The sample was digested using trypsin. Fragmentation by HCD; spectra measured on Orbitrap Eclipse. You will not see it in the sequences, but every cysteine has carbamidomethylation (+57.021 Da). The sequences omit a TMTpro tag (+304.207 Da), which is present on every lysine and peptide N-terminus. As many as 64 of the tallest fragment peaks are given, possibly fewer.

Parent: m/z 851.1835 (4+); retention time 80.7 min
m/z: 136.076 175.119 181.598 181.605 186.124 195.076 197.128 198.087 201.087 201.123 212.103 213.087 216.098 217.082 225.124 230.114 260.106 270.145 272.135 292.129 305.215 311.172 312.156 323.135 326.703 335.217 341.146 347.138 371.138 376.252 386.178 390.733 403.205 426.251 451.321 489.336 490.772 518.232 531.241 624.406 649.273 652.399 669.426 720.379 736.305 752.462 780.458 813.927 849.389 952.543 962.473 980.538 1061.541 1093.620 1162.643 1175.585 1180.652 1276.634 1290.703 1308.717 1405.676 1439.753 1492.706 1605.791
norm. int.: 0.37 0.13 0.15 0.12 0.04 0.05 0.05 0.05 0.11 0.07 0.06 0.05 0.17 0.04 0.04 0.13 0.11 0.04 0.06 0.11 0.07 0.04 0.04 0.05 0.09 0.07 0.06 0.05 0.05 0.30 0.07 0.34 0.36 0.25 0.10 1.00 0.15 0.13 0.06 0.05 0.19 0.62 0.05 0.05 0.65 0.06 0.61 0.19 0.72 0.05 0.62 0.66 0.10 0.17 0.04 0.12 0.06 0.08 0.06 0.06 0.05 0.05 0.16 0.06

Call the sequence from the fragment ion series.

The precursor sits at m/z 851.1835 with charge 4+, so the neutral mass is 3400.705 Da.

y ladder (C-terminus first), start = water + proton (19.018):
y1 175.119: +156.101 = R
y3 403.205: +228.086 = tentatively M + P, or N + N, order unknown
y4 518.232: +115.027 = D
y5 649.273: +131.041 = M
y6 736.305: +87.032 = S
y7 849.389: +113.084 = L/I
y8 962.473: +113.084 = L/I
y9 1061.541: +99.068 = V
y10 1175.585: +114.044 = N
y11 1276.634: +101.049 = T
y12 1405.676: +129.042 = E
y13 1492.706: +87.030 = S
y14 1605.791: +113.085 = L/I
Interval from the last y ion to the full peptide (MH+): 1795.92 = an unassigned stretch

b ions in order from the N-terminus, measured from a proton (1.007):
b1 376.252: +375.245 = A with the terminal +304.21
b2 489.336: +113.084 = L/I
b3 652.399: +163.063 = Y
b4 780.458: +128.059 = Q
b6 980.538: +200.080 = tentatively A + E, order unknown
b7 1093.620: +113.082 = L/I
b8 1180.652: +87.032 = S
b9 1308.717: +128.065 = Q
b10 1439.753: +131.036 = M

Given the precursor mass, the b ion at 1439.753 and the y ion at 1605.791 break bonds that are 357.18 apart: an unassigned stretch

Putting the steps together: ALYQ[200.080 Da]LSQM[357.18 Da]LSETNVLLSMD[228.086 Da]R. This is not a full sequence. I and L are not distinguished.

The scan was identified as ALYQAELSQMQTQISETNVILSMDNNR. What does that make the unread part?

AE accounts for the 200.080 gap (calc. 200.080).
QTQ accounts for the 357.18 gap (calc. 357.165).
NN accounts for the 228.086 gap (calc. 228.086).
Its calculated mass is 3400.693 Da, and the precursor gives 3400.705.

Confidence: 0.99
Matched peaks:
136.076: imm(Y)
175.119: y1
198.087: int. SQ-H2O
201.087: int. AE
201.123: int. LS
212.103: int. QT-H2O
216.098: int. SQ
217.082: int. SE
230.114: int. QT
260.106: int. QM
272.135: y2-NH3
292.129: int. YQ
305.215: intact tag
347.138: int. SQM
376.252: b1
386.178: y3-NH3
403.205: y3
489.336: b2
518.232: y4
624.406: a3
649.273: y5
652.399: b3
736.305: y6
752.462: a4
780.458: b4
849.389: y7
952.543: a6
962.473: y8
980.538: b6
1061.541: y9
1093.620: b7
1162.643: b8-H2O
1175.585: y10
1180.652: b8
1276.634: y11
1290.703: b9-H2O
1308.717: b9
1405.676: y12
1439.753: b10
1492.706: y13
1605.791: y14